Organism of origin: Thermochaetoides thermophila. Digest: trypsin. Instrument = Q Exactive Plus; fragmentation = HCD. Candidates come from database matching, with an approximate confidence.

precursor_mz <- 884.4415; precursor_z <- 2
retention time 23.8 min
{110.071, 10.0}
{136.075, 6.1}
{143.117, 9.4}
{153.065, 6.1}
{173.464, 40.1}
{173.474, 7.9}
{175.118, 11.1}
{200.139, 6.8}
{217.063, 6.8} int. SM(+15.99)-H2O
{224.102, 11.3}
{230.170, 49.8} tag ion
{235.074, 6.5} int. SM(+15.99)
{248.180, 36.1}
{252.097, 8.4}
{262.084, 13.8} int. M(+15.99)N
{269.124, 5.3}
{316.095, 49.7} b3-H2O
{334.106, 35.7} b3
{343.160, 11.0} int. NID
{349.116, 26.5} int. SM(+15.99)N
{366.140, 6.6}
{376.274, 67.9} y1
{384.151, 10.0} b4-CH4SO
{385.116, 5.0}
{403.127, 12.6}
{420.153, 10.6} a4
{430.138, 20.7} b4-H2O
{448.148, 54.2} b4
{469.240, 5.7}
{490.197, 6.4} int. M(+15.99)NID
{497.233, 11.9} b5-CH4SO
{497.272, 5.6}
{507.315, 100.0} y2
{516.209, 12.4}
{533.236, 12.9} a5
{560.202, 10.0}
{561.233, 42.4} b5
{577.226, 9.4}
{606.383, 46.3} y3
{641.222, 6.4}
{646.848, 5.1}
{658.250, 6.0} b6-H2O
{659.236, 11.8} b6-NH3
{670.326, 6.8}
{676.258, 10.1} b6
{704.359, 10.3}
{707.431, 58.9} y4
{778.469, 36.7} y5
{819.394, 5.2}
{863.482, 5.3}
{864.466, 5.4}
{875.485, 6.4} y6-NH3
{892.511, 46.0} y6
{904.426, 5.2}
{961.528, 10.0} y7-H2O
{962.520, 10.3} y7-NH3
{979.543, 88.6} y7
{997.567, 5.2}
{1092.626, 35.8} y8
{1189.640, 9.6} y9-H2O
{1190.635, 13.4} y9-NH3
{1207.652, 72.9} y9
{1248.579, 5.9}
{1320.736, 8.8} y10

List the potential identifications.
(+42.01)-GSM(+15.99)NIDLSNATVMK(+229.16), probability 0.99

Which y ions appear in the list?
y1, y2, y3, y4, y5, y6, y7, y8, y9 and y10.

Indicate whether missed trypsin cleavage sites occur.
None were missed.

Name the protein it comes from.
T-complex protein 1 subunit epsilon (CTHT_0044220, G0S918, Chaetomium thermophilum), residues 2 to 15.

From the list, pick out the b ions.
b3, b4, b5 and b6.